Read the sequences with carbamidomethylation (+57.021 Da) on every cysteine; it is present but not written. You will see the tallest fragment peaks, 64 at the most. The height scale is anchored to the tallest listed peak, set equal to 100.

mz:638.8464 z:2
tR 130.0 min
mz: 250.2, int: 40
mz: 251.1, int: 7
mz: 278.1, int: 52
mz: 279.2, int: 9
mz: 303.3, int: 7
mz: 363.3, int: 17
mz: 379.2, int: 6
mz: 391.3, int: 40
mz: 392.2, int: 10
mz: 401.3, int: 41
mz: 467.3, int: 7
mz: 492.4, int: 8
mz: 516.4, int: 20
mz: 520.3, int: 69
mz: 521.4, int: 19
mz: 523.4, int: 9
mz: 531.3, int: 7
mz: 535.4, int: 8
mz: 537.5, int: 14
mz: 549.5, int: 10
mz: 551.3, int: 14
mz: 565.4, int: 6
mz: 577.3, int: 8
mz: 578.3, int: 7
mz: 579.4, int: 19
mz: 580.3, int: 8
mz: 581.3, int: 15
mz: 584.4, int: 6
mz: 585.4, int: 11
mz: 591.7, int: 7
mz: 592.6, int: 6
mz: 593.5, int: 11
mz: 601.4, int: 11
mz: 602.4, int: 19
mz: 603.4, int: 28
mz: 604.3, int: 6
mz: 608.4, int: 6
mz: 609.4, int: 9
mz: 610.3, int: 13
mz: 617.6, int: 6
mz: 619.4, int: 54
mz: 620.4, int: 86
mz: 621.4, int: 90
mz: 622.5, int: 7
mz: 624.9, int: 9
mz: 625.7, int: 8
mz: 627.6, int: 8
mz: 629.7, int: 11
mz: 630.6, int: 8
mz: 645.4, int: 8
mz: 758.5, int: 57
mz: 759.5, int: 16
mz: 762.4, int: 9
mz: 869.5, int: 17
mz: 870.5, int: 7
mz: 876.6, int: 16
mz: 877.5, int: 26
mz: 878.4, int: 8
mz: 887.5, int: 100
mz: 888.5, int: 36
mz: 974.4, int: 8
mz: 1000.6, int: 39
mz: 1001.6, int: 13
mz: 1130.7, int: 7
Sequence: no reliable match

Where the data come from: Sample source (organism): Homo sapiens. The sample: material: carotid atherosclerotic plaque tissue; clinical group: carotid atherosclerosis; method: SDS-PAGE in-gel tryptic digest, label-free LC-MS/MS; fraction: gel band 1. Protein digestion was performed with trypsin. The fragments were produced by CID. The fragment scans are low resolution (about ±0.5 m/z).